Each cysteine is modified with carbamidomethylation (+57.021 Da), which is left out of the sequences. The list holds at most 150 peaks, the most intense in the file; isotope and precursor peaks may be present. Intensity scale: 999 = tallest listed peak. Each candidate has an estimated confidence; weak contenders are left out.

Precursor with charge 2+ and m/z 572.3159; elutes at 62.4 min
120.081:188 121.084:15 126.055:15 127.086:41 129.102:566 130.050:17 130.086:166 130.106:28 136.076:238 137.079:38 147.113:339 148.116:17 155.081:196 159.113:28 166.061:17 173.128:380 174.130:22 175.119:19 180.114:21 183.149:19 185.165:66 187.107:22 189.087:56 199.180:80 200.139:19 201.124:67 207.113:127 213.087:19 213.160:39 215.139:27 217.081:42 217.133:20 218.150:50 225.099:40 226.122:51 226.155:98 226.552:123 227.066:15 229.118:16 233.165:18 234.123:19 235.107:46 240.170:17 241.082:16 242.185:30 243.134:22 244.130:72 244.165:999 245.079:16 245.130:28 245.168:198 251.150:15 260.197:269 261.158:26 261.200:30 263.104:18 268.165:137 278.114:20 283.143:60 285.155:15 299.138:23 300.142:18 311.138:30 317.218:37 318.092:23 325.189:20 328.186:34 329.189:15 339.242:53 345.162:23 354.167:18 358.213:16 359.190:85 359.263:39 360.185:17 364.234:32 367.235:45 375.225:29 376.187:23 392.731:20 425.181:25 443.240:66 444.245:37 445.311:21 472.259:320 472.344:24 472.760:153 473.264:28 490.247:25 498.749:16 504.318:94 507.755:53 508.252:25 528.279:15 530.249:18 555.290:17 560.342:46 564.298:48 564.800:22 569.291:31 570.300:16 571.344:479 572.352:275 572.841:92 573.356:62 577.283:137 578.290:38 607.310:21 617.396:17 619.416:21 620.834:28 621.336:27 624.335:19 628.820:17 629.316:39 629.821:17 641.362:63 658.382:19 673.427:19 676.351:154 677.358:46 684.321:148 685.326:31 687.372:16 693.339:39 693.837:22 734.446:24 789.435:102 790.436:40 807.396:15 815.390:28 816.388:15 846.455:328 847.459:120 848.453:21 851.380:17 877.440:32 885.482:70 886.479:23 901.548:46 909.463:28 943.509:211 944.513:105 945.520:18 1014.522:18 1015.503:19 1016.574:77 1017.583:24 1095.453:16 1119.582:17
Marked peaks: 147.11 (y1) | 260.20 (y2) | 375.23 (y3) | 490.25 (y4) | 577.28 (y5) | 676.35 (y6) | 789.44 (y7) | 846.46 (y8) | 943.51 (y9) | 472.26 (y9^2+) | 201.12 (b2) | 129.10 (y1-H2O) | 130.09 (y1-NH3) | 242.19 (y2-H2O) | 173.13 (a2) | 268.17 (internal IPG) | 318.09 (internal SDD) | 367.24 (internal PGLV) | 569.29 (internal PGLVSD) | 130.11 (y1-H2O iso1) | 148.12 (y1 iso1) | 174.13 (a2 iso1) | 261.20 (y2 iso1) | 472.76 (y9^2+ iso1) | 473.26 (y9^2+ iso2) | 578.29 (y5 iso1) | 677.36 (y6 iso1) | 790.44 (y7 iso1) | 847.46 (y8 iso1) | 944.51 (y9 iso1) | 945.52 (y9 iso2)
Best hit: SIPGLVSDDLK (firm)
Chemical formula: C50H86N12O18; Calculated mass: 1142.6183 Da; Cleavages seen: 9 of 10; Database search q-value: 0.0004; Precursor neutral mass: 1142.617 Da; Order not shown by the fragments: S1-I2

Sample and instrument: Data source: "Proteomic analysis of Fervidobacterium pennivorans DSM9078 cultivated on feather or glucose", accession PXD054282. This sample is of Fervidobacterium pennivorans DSM 9078 origin. Sample conditions: strain: DSM 9078; genome: CP003260. The sample was digested using trypsin. Measured on Orbitrap Exploris 480.